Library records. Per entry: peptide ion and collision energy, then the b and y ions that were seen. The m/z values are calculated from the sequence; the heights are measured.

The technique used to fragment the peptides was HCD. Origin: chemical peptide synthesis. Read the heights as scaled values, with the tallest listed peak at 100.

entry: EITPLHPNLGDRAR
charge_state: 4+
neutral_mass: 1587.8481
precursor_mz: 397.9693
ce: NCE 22
moz: [415.899, 449.581, 449.746, 518.276, 345.853, 300.167, 346.192, 383.548, 574.818, 243.134, 401.220, 623.344]
intensity: [100, 47, 29, 18, 13, 9, 6, 6, 6, 2, 1, 1]
annotation: ["y11^3", "y12^3", "y8^2", "y9^2", "y9^3", "y8^3", "b6^2", "y10^3", "y10^2", "b2", "y7^2", "y11^2"]

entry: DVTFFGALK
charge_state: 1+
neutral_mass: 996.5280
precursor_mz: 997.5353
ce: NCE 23
moz: [738.346, 851.430, 388.255, 535.324, 882.508, 682.392, 783.440, 667.309, 331.234, 610.287, 463.219, 316.150, 260.197]
intensity: [100, 58, 49, 43, 29, 24, 24, 14, 11, 11, 9, 8, 6]
annotation: ["b7", "b8", "y4", "y5", "y8", "y6", "y7", "b6", "y3", "b5", "b4", "b3", "y2"]

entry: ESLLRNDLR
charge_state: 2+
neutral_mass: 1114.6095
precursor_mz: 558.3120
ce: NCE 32
moz: [288.203, 828.421, 175.119, 493.791, 517.273, 941.505, 217.082, 330.166, 599.351]
intensity: [100, 78, 15, 7, 4, 4, 2, 2, 2]
annotation: ["y2", "b7", "y1", "y8^2", "y4", "b8", "b2", "b3", "b5"]

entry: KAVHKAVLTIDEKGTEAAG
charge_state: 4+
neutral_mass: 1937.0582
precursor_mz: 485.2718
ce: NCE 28
moz: [147.076, 424.279, 474.803, 574.325, 598.004, 531.345, 653.380, 588.859, 860.983, 367.737, 436.267, 734.467, 847.551, 896.502, 299.208, 717.427, 948.599, 635.399, 200.139, 318.203, 564.362, 621.683, 796.462, 218.114, 282.684, 633.320, 877.390, 1305.753, 392.908]
intensity: [100, 100, 98, 98, 93, 50, 50, 43, 34, 33, 29, 22, 22, 19, 14, 14, 12, 10, 9, 9, 9, 9, 9, 7, 7, 7, 7, 7, 5]
annotation: ["y2", "b8^2", "b9^2", "b16^3", "b17^3", "b10^2", "b12^2", "b11^2", "b16^2", "b7^2", "b4", "b7", "b8", "b17^2", "b3", "b13^2", "b9", "b6", "b2", "b6^2", "b5", "b18^3", "b15^2", "y3", "b5^2", "y7", "y9", "b12", "b11^3"]

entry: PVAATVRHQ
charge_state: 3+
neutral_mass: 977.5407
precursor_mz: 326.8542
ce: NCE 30
moz: [640.353, 711.390, 782.427, 147.076, 539.305, 440.236, 356.198, 320.680, 391.717, 197.128, 284.135, 268.166, 441.251, 339.203, 348.214, 270.156, 416.743]
intensity: [100, 94, 60, 50, 47, 43, 40, 37, 37, 34, 29, 20, 14, 9, 8, 5, 2]
annotation: ["y5", "y6", "y7", "y1", "y4", "y3", "y6^2", "y5^2", "y7^2", "b2", "y2", "b3", "y8^2", "b4", "b7^2", "y4^2", "b8^2"]

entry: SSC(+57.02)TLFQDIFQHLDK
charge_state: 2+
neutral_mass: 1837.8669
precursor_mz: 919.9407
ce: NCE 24
moz: [1290.648, 1143.579, 787.410, 1015.521, 512.283, 832.909, 262.140, 549.234, 900.494, 436.150, 375.224, 640.341, 1403.732, 1504.779, 696.302, 752.893, 939.388, 147.113, 702.370, 1052.472, 824.361, 1464.658, 1577.742, 335.102, 645.828, 1199.540, 175.071, 876.425, 1327.599, 846.888, 1692.769]
intensity: [100, 52, 46, 45, 36, 31, 29, 29, 26, 23, 21, 21, 20, 15, 14, 14, 12, 11, 10, 10, 8, 8, 8, 7, 6, 5, 4, 4, 4, 3, 3]
annotation: ["y10", "y9", "y6", "y8", "y4", "y13^2", "y2", "b5", "y7", "b4", "y3", "y5", "y11", "y12", "b6", "y12^2", "b8", "y1", "y11^2", "b9", "b7", "b12", "b13", "b3", "y10^2", "b10", "b2", "y14^2", "b11", "b14^2", "b14"]

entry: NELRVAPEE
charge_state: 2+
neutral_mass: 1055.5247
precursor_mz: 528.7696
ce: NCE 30
moz: [683.383, 374.156, 148.060, 909.479, 813.446, 244.093, 612.346, 390.722, 700.362, 342.195, 513.278, 445.193, 277.103, 357.177, 942.489]
intensity: [100, 72, 44, 39, 30, 14, 14, 13, 11, 9, 9, 6, 4, 4, 3]
annotation: ["b6", "y3", "y1", "b8", "y7", "b2", "b5", "b7^2", "y6", "b6^2", "b4", "y4", "y2", "b3", "y8"]